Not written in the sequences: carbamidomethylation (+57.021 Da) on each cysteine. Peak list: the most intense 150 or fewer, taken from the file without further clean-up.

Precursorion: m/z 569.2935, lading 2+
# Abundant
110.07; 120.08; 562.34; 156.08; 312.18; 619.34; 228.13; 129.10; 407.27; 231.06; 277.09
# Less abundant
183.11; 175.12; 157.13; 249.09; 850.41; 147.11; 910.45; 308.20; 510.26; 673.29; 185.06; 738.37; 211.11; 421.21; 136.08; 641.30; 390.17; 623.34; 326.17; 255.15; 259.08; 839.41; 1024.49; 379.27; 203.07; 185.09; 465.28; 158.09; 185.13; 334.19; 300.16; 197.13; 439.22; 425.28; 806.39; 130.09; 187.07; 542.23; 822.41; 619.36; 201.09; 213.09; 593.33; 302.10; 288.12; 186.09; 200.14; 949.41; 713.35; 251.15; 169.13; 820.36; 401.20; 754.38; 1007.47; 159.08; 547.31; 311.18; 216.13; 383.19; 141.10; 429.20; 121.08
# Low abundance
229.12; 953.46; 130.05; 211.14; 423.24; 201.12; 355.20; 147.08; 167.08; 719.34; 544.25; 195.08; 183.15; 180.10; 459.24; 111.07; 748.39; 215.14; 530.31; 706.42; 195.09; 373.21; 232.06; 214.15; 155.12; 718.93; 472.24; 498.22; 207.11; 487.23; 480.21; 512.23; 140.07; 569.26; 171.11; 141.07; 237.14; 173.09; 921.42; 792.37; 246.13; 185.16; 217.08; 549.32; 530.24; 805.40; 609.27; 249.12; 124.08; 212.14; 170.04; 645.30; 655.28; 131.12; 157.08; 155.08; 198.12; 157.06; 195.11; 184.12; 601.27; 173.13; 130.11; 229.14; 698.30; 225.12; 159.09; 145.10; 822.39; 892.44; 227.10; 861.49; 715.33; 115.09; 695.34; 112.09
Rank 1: INATDLAEYK
Chance of being right: 0.99
Chemical formula: C50H80N12O18; Calculated monoisotopic mass: 1136.5714 Da; Error: +1.0 ppm; Matched intensity: 21%; Bond coverage: 8 of 9; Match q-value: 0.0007; Protein match: Actin-related protein 6 (LOC118280059, A0A2H1W5Z0); Position in protein: 128-137; Protein's organism: Spodoptera frugiperda; Neutral mass: 1136.572 Da; Order taken from the database: E8-Y9
Assigned peaks: [(129.10, "y1-H2O"), (130.09, "y1-NH3"), (130.11, "y1-H2O isotope"), (136.08, "Y immonium"), (147.11, "y1"), (200.14, "a2"), (211.11, "b2-NH3"), (228.13, "b2"), (229.14, "b2 isotope"), (288.12, "int(ATD)"), (300.16, "int(DLA)"), (383.19, "b4-NH3"), (401.20, "int(ATDL)"), (421.21, "y3-H2O"), (429.20, "int(DLAE)"), (439.22, "y3"), (498.22, "b5-NH3"), (510.26, "y4"), (623.34, "y5"), (738.37, "y6"), (822.39, "y7-NH3"), (839.41, "y7"), (892.44, "y8-H2O"), (910.45, "y8"), (1007.47, "y9-NH3"), (1024.49, "y9")]

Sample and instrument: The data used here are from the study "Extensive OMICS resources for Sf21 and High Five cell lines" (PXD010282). Species listed for the study: Spodoptera frugiperda and Trichoplusia ni. Sample conditions: strain: Sf21; material: cells; extract: tryptic peptides, high pH reversed-phase prefractionated; method: MaxQuant Andromeda peak list, HCD FTMS. Enzyme: trypsin. Charge deconvolution was applied to those fragments whose charge was readable.